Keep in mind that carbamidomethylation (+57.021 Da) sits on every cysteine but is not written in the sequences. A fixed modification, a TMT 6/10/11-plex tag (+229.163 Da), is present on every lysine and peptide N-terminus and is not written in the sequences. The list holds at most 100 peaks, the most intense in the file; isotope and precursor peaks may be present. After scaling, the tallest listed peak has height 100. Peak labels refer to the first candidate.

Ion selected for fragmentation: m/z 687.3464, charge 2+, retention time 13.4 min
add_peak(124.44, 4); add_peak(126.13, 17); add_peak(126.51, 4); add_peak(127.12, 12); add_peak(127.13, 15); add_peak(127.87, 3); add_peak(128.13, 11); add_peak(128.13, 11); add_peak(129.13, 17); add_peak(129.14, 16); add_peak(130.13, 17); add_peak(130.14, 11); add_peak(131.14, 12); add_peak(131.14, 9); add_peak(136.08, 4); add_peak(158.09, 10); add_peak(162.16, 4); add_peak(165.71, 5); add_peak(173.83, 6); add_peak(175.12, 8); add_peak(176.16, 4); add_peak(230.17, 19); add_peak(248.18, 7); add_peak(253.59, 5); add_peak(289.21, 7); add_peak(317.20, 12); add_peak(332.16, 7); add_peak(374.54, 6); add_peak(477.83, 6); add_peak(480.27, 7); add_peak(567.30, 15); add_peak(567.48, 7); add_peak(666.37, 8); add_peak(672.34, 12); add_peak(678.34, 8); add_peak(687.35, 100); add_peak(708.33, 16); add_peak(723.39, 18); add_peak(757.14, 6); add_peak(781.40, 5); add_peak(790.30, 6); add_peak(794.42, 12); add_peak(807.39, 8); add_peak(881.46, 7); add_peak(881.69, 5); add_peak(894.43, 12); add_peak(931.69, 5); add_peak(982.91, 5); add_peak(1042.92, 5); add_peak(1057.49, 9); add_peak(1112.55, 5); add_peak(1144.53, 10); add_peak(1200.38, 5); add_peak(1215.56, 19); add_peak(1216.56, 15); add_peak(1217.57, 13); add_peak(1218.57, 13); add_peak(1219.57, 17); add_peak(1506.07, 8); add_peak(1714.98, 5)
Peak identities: 175.12 y1 +R | 708.33 y8 | 807.39 y9 +V | 894.43 y10 +S | 1057.49 y11 +Y | 317.20 b1 +S | 480.27 b2 +Y | 567.30 b3 +S | 666.37 b4 +V | 723.39 b5 +G | 794.42 b6 +A | 881.46 b7 +S | 1112.55 b10 +GSS | 158.09 y1-NH3 | 332.16 y3-NH3 | 289.21 a1 | 678.34 precursor-H2O(2+) | 687.35 precursor(2+) | 136.08 Imm-Y | 230.17 cleaved tag | 126.13 reporter | 127.12 reporter | 127.13 reporter | 128.13 reporter | 128.13 reporter | 129.13 reporter | 129.14 reporter | 130.13 reporter | 130.14 reporter | 131.14 reporter | 131.14 reporter
Leading candidate: SYSVGASGSSSR (confidence 99%)
Modified residues: only the fixed ones
Elemental formula: C53[13C]4H93N16[15N]O22
Error: -0.2 ppm
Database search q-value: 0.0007
From protein: Cleavage and polyadenylation specificity factor subunit 7 (Cpsf7, Q5XI29)
Organism: Rattus norvegicus
Observed mass: 1372.678 Da

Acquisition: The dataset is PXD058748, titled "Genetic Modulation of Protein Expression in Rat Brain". Species of origin: Rattus norvegicus. Experimental condition: material: whole brain. Proteolytic enzyme: trypsin. Instrument: Orbitrap Fusion, HCD.